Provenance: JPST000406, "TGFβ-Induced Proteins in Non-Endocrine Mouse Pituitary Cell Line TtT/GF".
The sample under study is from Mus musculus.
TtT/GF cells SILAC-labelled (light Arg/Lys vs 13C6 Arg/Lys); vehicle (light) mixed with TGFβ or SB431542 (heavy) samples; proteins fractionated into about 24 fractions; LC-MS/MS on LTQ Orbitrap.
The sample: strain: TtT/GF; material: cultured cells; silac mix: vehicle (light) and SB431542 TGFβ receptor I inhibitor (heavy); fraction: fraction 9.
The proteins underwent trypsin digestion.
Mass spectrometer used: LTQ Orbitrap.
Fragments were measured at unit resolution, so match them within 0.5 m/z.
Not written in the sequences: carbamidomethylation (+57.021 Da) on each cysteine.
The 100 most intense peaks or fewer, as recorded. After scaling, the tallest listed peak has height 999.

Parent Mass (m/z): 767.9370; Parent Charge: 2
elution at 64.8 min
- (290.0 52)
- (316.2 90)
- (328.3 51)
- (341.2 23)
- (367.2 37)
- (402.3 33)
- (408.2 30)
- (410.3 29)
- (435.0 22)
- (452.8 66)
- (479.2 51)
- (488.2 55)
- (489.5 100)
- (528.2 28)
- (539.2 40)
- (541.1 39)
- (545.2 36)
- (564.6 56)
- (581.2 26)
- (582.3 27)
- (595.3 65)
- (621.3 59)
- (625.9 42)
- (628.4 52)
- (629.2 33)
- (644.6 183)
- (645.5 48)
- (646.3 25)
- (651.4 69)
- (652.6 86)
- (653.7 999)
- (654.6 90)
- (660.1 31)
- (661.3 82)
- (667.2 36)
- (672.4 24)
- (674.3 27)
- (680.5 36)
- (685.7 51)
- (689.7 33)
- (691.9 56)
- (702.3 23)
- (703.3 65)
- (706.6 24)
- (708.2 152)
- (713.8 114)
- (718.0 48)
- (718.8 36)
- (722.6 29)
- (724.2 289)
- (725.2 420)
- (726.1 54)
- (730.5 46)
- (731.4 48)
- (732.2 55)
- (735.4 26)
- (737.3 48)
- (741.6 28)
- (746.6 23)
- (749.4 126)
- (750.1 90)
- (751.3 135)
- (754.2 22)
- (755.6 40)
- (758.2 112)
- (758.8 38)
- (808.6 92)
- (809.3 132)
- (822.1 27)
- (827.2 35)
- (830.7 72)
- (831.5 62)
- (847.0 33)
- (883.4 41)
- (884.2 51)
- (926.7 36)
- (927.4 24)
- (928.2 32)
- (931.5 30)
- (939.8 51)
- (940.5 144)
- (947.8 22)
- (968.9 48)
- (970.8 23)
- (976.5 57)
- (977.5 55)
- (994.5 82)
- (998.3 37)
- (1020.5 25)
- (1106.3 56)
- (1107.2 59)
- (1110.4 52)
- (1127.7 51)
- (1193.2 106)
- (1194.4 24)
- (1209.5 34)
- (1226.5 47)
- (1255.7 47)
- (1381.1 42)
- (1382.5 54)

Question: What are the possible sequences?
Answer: VEPVGLMTGSGVVGVK[Label:13C(6)] (99%)

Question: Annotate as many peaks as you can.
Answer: 489.5 y5-H2O, 595.3 b6, 651.4 y7, 653.7 y14++, 809.3 y9 or b8-H2O, 940.5 y10, 1127.7 b12, 1255.7 a14

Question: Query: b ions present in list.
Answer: b6 and b12.

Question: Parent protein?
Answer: Multifunctional protein CAD (Cad, B2RQC6), residues 1247 to 1262.

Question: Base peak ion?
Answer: Identity of m/z 653.7: y14++ - the last 14 residues (PVGLMTGSGVVGVK), charge 2+.